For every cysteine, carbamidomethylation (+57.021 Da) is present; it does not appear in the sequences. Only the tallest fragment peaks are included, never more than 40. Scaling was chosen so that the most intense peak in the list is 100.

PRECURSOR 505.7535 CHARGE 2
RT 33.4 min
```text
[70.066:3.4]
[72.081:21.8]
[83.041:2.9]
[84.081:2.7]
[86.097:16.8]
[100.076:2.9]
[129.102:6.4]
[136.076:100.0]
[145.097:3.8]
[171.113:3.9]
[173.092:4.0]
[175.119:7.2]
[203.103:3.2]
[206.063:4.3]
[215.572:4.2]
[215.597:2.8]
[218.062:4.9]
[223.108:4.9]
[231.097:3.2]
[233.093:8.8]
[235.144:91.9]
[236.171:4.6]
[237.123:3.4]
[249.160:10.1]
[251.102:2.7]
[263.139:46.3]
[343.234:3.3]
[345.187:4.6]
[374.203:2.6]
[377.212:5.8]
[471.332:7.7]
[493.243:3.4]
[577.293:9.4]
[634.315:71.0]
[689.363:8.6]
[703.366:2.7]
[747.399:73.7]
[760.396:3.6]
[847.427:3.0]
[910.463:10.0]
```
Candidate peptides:
  YSAPVASGMK (confidence 90%)
PTMs: none; Calculated monoisotopic mass: 1009.4903 Da; Matched intensity: 30%; Bonds covered: 4 of 9; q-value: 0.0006; Protein: ADP ribosyltransferase domain-containing protein (Esi_0125_0013, D7FIZ4); Location: 259-268
Identified fragments:
mz,ion
70.066,P immonium
72.081,V immonium
84.081,K-NH3 immonium
129.102,y1-H2O
136.076,Y immonium
223.108,a2
233.093,b2-H2O
251.102,b2
345.187,y7^2+
493.243,y5
689.363,y7
760.396,y8
847.427,y9
Likely interfering peptide: VYLGAETTR, 2+, precursor 505.27. Ions: y1 175.119, b2 263.139, y3 377.212, y5 577.293, y6 634.315, y7 747.399, y8 910.463

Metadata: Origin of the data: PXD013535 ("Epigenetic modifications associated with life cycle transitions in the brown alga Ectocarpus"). The biological source of the sample is Ectocarpus siliculosus. Experimental condition: strain: Ec32; material: histones from isolated nuclei; extract: acid-extracted histones, SDS-PAGE gel band, protease digest. Digestion was done with trypsin. Acquisition details: instrument Q Exactive HF-X, fragmentation HCD.